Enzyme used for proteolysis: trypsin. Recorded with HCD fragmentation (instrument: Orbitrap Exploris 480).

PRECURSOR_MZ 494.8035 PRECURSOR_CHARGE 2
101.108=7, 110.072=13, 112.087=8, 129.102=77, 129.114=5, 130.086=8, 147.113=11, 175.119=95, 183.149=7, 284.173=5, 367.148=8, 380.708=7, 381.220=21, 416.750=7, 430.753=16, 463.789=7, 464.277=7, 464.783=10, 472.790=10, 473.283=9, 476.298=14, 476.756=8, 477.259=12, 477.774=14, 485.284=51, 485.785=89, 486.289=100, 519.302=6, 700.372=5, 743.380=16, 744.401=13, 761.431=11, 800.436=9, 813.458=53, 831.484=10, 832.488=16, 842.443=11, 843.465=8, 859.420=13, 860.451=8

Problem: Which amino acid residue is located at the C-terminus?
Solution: Residue: arginine (R).

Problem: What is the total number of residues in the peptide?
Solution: Number of residues: 8.

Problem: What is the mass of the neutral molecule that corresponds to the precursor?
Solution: In daltons, 987.592, from (m/z − 1.00728) × 2.

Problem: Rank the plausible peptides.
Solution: KVNKSTRR [confident, 99%]

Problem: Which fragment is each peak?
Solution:
a1: 101.108
imm. R-17: 112.087
imm. R: 129.114
y1: 175.119
y6^2: 381.220
y7^2: 430.753
internal-KSTR: 473.283
precursor-17^2: 486.289
y4: 519.302
y6-17: 744.401
y6: 761.431
y7-17: 843.465

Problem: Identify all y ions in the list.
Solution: y1, y4, y6 and y7.

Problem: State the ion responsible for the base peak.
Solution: That peak, m/z 486.289, is precursor-17^2: the whole peptide after loss of ammonia.